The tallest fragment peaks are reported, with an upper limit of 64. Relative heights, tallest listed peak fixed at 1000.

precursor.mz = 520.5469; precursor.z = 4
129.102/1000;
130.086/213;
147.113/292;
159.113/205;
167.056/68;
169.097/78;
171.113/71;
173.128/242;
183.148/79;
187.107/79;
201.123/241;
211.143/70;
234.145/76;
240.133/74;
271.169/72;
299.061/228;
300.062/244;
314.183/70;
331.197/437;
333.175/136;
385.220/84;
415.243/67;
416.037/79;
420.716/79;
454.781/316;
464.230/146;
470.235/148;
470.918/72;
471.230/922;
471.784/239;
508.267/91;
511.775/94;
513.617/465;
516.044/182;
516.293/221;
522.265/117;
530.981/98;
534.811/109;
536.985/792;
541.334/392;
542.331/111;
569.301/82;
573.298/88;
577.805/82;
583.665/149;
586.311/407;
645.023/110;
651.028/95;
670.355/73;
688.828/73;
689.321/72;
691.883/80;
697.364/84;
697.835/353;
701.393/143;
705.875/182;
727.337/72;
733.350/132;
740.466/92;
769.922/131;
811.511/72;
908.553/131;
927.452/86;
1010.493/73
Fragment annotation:
mz,ion
147.113,y1 +K
234.145,y2 +S
331.197,y3 +P
541.334,y5 +PL
271.169,y5++
740.466,y7 +AK
908.553,y9 +PA
454.781,y9++
536.985,y15+++
471.230,b4
522.265,b9++
586.311,b10++ +K
670.355,b12++ +PA
705.875,b13++ +A
470.918,b13+++
769.922,b14++ +K
513.617,b14+++
583.665,b16+++ +PL
645.023,b18+++ +PS
129.102,y1-H2O
130.086,y1-NH3
697.364,b13-NH3++
516.044,precursor-H2O++++
516.293,precursor-NH3++++
169.097,int PA
183.148,int PL-CO
211.143,int PL
240.133,int PAA
Likeliest peptide: QRADSRESLKPAAKPLPSK
Posterior probability: 0.99
Next best: none in contention
PTMs: none; Formula: C89H155N29O28; Calculated monoisotopic mass: 2078.1596 Da; Bonds covered: 9 of 18; Source protein: Microtubule-associated protein 1B (MAP1B, P46821)
Looks chimeric with: LSVANKAPGTEGQQQVHGEK, charge 4, m/z 520.27; its peaks: b2 201.123, y3 333.175, y4 470.235, y5 569.301, y9 1010.493

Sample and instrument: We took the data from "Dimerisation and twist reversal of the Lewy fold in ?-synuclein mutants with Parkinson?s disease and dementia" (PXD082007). The sample was obtained from Homo sapiens. Sample details: material: brain; extract: sarkosyl-insoluble fraction; method: label-free LC-MS/MS, Q Exactive Plus. Protein digestion was performed with trypsin. Fragmentation used: HCD.